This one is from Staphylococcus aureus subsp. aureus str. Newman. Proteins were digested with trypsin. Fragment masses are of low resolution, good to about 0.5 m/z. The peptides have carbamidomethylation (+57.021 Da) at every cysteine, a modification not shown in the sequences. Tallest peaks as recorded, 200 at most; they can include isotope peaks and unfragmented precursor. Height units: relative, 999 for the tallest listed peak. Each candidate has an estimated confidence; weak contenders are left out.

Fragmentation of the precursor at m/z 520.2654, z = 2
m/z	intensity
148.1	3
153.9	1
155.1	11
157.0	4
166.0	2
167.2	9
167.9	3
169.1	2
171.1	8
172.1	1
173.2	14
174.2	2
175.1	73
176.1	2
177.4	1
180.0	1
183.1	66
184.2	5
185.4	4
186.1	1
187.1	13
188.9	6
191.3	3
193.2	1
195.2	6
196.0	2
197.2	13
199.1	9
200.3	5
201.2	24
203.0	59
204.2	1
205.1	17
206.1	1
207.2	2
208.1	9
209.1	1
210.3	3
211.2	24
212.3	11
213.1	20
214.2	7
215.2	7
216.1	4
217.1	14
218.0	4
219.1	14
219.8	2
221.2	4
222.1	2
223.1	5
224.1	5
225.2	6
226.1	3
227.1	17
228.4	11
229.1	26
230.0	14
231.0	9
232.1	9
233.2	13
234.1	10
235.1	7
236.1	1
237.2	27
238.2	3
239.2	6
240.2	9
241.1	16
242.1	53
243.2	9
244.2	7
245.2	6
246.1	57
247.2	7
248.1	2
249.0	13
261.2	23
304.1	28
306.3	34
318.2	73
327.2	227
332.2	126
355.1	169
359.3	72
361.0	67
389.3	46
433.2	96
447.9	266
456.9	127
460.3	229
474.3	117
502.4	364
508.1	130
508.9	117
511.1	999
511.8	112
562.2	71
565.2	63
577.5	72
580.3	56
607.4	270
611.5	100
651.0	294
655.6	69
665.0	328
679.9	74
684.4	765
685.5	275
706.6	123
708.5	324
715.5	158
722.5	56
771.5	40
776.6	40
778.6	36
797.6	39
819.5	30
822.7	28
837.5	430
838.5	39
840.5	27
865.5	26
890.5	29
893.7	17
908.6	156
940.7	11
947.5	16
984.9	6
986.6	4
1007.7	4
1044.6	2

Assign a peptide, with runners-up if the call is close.
MAETFTIAR
Probability correct: 0.99
Could also be: none found

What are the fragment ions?
511.1 prec-H2O^2, 837.5 y7, 708.5 y6, 607.4 y5, 460.3 y4, 355.1 y6^2, 908.6 y8, 332.2 b3, 433.2 b4, 359.3 y3, 562.2 b5-H2O, 203.0 b2, 246.1 y2, 580.3 b5, 838.5 y7+i, 819.5 y7-H2O, 890.5 y8-H2O, 304.1 a3, 229.1 y2-NH3, 865.5 b8

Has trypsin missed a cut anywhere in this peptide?
Count: 0.